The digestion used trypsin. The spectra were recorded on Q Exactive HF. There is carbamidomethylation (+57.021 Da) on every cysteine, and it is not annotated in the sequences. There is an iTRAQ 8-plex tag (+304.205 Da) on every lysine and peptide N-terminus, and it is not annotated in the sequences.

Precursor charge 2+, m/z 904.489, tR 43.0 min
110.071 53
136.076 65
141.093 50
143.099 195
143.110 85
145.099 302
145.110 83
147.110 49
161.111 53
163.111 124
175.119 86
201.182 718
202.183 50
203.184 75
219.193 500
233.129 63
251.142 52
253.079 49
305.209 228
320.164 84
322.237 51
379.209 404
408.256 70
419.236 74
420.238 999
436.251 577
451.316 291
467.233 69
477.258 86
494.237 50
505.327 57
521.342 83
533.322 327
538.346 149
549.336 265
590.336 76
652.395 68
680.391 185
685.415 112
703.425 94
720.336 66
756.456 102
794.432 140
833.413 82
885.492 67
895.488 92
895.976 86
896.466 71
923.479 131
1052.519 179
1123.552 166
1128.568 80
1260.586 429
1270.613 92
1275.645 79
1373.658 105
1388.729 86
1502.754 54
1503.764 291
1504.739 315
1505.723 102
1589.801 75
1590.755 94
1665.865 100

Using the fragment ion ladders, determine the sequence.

Precursor (2+) at m/z 904.489: neutral mass 1806.963 Da.

y-ion series, C-terminus onward, starting at 19.018 (water plus a proton):
y1 451.316: +432.298 = K(+304.21)
y2 538.346: +87.030 = S
y3 685.415: +147.069 = F
y4 756.456: +71.041 = A
y5 885.492: +129.036 = E
y7 1128.568: +243.076 = a gap that may be D + Q, or E + N (this step gives no order)
y8 1275.645: +147.077 = F
y9 1388.729: +113.084 = L/I
What remains between the final y ion and the whole peptide (MH+)? 419.24 = D with the terminal +304.21

b series, read from the N-terminus, beginning at a proton (1.007):
b1 420.238: +419.231 = D with the terminal +304.21
b2 533.322: +113.084 = L/I
b3 680.391: +147.069 = F
b4 794.432: +114.041 = N
b5 923.479: +129.047 = E
b6 1052.519: +129.040 = E
b7 1123.552: +71.033 = A
b8 1270.613: +147.061 = F
Spacing between the final b ion and MH+ minus water: 519.35 = a gap that may be K(+304.21) + S (this step gives no order)

Answer: the peptide is DIFNEEAFSK, with calculated mass 1806.961 Da. Telling L from I takes more than these masses.

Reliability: 0.99
Fragment ions: b1 420.238, b2 533.322, y1 451.316, whole tag 305.209, b3 680.391, b6 1052.519, b7 1123.552, y2 538.346, b4 794.432, b5 923.479, y3 685.415, y4 756.456, b8 1270.613, precursor-H2O^2 895.488, precursor-NH3^2 895.976, y9 1388.729, y7 1128.568, y8 1275.645, a3 652.395, y5 885.492, a2 505.327